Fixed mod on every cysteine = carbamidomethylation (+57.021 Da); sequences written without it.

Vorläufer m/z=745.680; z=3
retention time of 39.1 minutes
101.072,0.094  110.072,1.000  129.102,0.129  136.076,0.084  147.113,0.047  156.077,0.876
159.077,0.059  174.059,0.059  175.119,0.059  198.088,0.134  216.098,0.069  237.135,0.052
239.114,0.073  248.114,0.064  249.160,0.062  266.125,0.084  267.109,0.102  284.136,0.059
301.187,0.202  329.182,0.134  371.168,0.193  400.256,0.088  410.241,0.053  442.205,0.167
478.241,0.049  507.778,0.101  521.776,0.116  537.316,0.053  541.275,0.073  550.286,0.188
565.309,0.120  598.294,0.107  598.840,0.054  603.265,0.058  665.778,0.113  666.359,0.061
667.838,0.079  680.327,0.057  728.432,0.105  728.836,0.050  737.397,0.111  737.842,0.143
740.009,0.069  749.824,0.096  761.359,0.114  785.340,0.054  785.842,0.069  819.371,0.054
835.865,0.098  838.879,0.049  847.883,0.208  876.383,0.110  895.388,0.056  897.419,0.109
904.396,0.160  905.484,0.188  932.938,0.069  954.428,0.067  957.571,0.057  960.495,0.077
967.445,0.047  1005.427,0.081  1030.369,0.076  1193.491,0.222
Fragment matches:
110.07	H immonium
156.08	y1
1193.49	y11
847.88	b17(2+)
301.19	a4
371.17	y3
905.48	b10
550.29	b12(2+)
442.21	y4
904.40	y17(2+)
737.84	b15(2+)
198.09	b3-18
329.18	b4
565.31	b6
521.78	b11(2+)
761.36	y7
665.78	y12(2+)
737.40	b8
876.38	y8
897.42	b18(2+)
598.29	y6
267.11	y2-17
835.87	y16(2+)
749.82	y14(2+)
101.07	Q immonium
266.13	y2-18
136.08	Y immonium
1005.43	y9
239.11	int. HT
541.28	y5
932.94	b19(2+)
740.01	p-17(3+)
785.84	y15(2+)+i
216.10	b3
666.36	b7
159.08	b2
284.14	y2
680.33	b14(2+)
895.39	y17-18(2+)
819.37	b16(2+)
785.34	y15(2+)
410.24	b5-18
537.32	a6
237.14	int. VH
728.84	b15-18(2+)
838.88	b17-18(2+)
967.45	b20-18(2+)
Interpretation: GTGLVHTAPAHGMEDYGVASQH, probability 0.99
PTMs: none
Molecular formula: C95H143N29O32S
Matched intensity: 84%
Backbone bonds with an ion: 19 of 21
Protein: Isoleucine--tRNA ligase, mitochondrial (IARS2, Q9NSE4)
Residues: 387-408
Taxon: Homo sapiens
Precursor neutral mass: 2234.018 Da
Residues whose order the peaks leave open: G1-T2, P9-A10

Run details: The sample analysed here came from Homo sapiens. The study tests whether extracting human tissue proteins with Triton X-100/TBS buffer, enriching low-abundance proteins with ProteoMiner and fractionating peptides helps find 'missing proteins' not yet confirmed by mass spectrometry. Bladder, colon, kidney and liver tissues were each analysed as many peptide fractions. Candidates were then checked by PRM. Sample details: material: kidney tissue; method: LC-MS/MS, Q Exactive HF. Note that fragmentation was by HCD.